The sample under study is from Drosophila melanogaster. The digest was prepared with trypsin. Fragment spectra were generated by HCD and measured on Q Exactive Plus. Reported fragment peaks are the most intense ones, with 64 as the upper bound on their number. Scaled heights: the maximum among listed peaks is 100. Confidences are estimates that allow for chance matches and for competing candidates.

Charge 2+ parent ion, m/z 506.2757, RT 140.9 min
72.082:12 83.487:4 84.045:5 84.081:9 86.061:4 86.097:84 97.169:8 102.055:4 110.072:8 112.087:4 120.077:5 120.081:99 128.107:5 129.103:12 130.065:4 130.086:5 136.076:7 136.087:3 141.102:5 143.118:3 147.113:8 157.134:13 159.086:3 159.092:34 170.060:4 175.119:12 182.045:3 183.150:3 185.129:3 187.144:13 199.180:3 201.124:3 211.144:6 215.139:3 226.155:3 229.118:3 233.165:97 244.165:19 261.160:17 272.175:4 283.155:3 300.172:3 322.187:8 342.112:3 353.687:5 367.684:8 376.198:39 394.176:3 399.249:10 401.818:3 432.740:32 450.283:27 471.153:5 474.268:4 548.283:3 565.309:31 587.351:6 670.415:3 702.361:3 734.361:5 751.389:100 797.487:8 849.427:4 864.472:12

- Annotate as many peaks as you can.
  y1 175.12, y2 322.19, y3 450.28, y4 565.31, y4++ 283.16, y5 751.39, y5++ 376.20, y6 864.47, y6++ 432.74, b2 261.16, y4-NH3 548.28, y5-NH3 734.36, y5-NH3++ 367.68, a2 233.17, int LW-CO 272.18, int LW 300.17, immonium K-NH3 84.08, immonium L/I 86.10, immonium R-NH3 112.09, immonium F 120.08, immonium W 159.09

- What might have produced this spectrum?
  FLWDKFR (firm)

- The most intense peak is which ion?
  m/z 751.389 represents y5, namely the last 5 residues (WDKFR), charge 1+.

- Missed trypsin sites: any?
  1 missed: after K5.

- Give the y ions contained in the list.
  y1, y2, y3, y4, y5 and y6.